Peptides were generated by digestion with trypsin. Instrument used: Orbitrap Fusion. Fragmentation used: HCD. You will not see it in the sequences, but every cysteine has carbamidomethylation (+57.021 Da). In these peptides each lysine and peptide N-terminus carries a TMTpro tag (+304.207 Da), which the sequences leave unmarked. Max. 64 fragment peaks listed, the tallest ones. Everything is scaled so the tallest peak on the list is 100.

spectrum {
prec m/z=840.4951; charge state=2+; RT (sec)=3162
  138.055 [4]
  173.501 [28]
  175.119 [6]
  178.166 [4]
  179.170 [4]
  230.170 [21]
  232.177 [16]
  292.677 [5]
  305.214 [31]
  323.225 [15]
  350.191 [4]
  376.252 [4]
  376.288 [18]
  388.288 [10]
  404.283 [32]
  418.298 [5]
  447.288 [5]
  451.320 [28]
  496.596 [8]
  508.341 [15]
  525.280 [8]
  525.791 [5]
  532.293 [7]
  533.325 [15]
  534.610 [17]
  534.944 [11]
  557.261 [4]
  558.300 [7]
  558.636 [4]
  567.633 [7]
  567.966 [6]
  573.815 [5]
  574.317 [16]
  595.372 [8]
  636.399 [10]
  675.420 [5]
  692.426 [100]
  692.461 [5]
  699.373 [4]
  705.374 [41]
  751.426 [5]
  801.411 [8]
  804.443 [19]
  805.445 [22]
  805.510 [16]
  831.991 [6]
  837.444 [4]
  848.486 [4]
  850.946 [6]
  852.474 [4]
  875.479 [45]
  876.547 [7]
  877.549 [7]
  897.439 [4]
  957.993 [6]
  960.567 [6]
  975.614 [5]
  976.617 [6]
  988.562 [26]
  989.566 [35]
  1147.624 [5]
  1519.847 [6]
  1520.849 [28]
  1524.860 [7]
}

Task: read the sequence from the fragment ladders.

The 2+ precursor ion, m/z 840.4951, has neutral mass 1678.976 Da.

y ladder, starting at 19.018 for water plus a proton, read from the C-terminus:
y1 451.320: +432.302 = K(+304.21)
y2 508.341: +57.021 = G
y3 595.372: +87.031 = S
y4 692.426: +97.054 = P
y5 805.510: +113.084 = L/I
y6 876.547: +71.037 = A
y7 975.614: +99.067 = V
Last y ion to whole peptide (MH+): 704.37 = a stretch of undetermined residues

From the N-terminus, the b series, with one proton (1.007) as its origin:
b1 404.283: +403.276 = V with the terminal +304.21
b2 533.325: +129.042 = E
b4 705.374: +172.049 = possibly D + G
b5 804.443: +99.069 = V
b6 875.479: +71.036 = A
b7 988.562: +113.083 = L/I

These singly charged ions give only part of the sequence: VE[172.049]VALPSGK. Each L may be isoleucine.

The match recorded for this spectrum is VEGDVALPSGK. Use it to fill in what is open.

GD weighs 172.048, for the gap of 172.049.
Its calculated mass is 1678.975 Da, and the precursor gives 1678.976.

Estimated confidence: firm, 99%
Fragment assignments: 305.214 cleaved tag | 376.288 a1 | 404.283 b1 | 451.320 y1 | 508.341 y2 | 533.325 b2 | 595.372 y3 | 692.426 y4 | 705.374 b4 | 804.443 b5 | 805.510 y5 | 875.479 b6 | 876.547 y6 | 877.549 y6 isotope | 960.567 a7 | 975.614 y7 | 976.617 y7 isotope | 988.562 b7